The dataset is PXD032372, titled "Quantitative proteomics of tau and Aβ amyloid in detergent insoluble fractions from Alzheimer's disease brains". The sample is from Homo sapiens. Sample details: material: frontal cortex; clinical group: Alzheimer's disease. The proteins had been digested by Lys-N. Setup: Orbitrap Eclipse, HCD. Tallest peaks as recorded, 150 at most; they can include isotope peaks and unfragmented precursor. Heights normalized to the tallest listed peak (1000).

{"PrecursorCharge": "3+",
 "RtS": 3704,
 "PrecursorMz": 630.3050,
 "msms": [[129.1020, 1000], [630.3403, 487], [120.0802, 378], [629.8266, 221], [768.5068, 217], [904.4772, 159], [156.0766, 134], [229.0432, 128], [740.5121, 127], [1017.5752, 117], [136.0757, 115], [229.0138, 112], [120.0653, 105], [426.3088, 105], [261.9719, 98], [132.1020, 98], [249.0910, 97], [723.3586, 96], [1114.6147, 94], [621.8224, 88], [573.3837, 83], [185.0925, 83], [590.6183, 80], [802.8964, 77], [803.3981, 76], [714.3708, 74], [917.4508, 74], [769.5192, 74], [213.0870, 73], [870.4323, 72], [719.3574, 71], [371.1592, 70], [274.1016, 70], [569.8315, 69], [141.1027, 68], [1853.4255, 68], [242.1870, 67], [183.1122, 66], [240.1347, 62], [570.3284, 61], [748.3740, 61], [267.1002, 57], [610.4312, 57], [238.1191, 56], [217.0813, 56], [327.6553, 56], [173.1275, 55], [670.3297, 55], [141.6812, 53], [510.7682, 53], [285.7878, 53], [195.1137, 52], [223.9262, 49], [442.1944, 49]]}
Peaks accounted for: 120.0653 y_1 | 267.1002 y_2 | 242.1870 b_2 | 426.3088 b_4 | 573.3837 b_5 | 904.4772 b_8 | 1017.5752 b_9 | 249.0910 y_2-18 | 802.8964 b_14-18^2 | 120.0802 immonium F | 803.3981 b_14-18^2 M+1
Match: KLAIFTDDIKM(ox)DSQM(ox)T
Reliability: very likely
PTMs: oxidation on M11 and oxidation on M15; Error: -1.4 ppm; Matched intensity: 21%; Organism: Homo sapiens; Observed mass: 1887.893 Da; Order not fixed by the main ion series: K1-L2, A3-I4, T6-D8, K10-Q14